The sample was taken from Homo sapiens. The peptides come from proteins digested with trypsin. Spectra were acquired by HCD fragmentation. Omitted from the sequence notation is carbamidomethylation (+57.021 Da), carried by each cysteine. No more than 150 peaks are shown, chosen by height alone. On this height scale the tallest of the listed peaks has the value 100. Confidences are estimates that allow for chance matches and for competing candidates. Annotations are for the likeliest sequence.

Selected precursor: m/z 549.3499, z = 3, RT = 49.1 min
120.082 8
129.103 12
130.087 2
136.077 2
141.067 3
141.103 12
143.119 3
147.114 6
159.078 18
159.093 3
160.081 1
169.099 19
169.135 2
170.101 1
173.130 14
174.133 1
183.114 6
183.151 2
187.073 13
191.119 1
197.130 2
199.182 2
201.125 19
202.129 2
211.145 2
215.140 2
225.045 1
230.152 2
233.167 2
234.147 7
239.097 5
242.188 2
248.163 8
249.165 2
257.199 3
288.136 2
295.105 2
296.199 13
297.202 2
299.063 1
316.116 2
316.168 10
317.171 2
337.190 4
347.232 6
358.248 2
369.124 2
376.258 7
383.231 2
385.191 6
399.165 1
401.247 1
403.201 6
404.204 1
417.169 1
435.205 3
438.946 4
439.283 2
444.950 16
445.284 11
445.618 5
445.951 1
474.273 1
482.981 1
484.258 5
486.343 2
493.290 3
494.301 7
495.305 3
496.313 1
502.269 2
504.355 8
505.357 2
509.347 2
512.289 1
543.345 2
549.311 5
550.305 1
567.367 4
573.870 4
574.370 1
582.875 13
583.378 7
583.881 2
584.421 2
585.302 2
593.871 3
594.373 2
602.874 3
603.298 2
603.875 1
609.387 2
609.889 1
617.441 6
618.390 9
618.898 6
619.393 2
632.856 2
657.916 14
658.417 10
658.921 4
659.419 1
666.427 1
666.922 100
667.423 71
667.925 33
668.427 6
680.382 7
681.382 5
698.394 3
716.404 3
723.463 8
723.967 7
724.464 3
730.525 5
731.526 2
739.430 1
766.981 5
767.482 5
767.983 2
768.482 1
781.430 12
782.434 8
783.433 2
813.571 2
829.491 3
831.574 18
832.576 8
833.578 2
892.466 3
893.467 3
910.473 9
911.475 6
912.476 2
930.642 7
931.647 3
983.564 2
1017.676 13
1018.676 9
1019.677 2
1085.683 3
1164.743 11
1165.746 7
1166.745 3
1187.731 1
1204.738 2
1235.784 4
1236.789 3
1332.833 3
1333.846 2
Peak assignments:
147.11 → y1
248.16 → y2
376.26 → y3
504.36 → y4
617.44 → y5
730.53 → y6
831.57 → y7
930.64 → y8
1017.68 → y9
509.35 → y9++
1164.74 → y10
582.88 → y10++
1235.78 → y11
618.39 → y11++
1332.83 → y12
666.92 → y12++
444.95 → y12+++
723.46 → y13++
766.98 → y14++
201.13 → b2
716.40 → b7
129.10 → y1-H2O
130.09 → y1-NH3
230.15 → y2-H2O
358.25 → y3-H2O
486.34 → y4-H2O
573.87 → y10-H2O++
609.39 → y11-H2O++
657.92 → y12-H2O++
183.11 → b2-H2O
296.20 → b3-H2O
698.39 → b7-H2O
173.13 → a2
543.35 → parent-H2O+++
141.10 → int PA-CO
169.10 → int PA
183.15 → int IP-CO
197.13 → int TL-H2O
211.15 → int IP
215.14 → int TL
242.19 → int IK
257.20 → int KK
316.17 → int PAF
403.20 → int PAFS
502.27 → int PAFSV
120.08 → F immonium
170.10 → int PA isotope
174.13 → a2 isotope
202.13 → b2 isotope
249.17 → y2 isotope
297.20 → b3-H2O isotope
317.17 → int PAF isotope
404.20 → int PAFS isotope
445.28 → y12+++ isotope
445.62 → y12+++ 2nd isotope
445.95 → y12+++ 3rd isotope
505.36 → y4 isotope
574.37 → y10-H2O++ isotope
583.38 → y10++ isotope
583.88 → y10++ 2nd isotope
609.89 → y11-H2O++ isotope
658.42 → y12-H2O++ isotope
658.92 → y12-H2O++ 2nd isotope
659.42 → y12-H2O++ 3rd isotope
667.42 → y12++ isotope
667.93 → y12++ 2nd isotope
668.43 → y12++ 3rd isotope
723.97 → y13++ isotope
724.46 → y13++ 2nd isotope
731.53 → y6 isotope
767.48 → y14++ isotope
767.98 → y14++ 2nd isotope
768.48 → y14++ 3rd isotope
832.58 → y7 isotope
833.58 → y7 2nd isotope
931.65 → y8 isotope
1018.68 → y9 isotope
1019.68 → y9 2nd isotope
1165.75 → y10 isotope
1166.75 → y10 2nd isotope
1236.79 → y11 isotope
1333.85 → y12 isotope
ID: ISIPAFSVTLIKKTK, firm
Modified residues: none
Formula: C78H136N18O20
Theoretical neutral mass: 1645.0178 Da
Mass error: +6.1 ppm
Backbone bonds with an ion: 14 of 14
Source protein: GRAM domain-containing protein 2B (GRAMD2B, Q96HH9)
Taxon: Homo sapiens
Precursor neutral mass: 1645.028 Da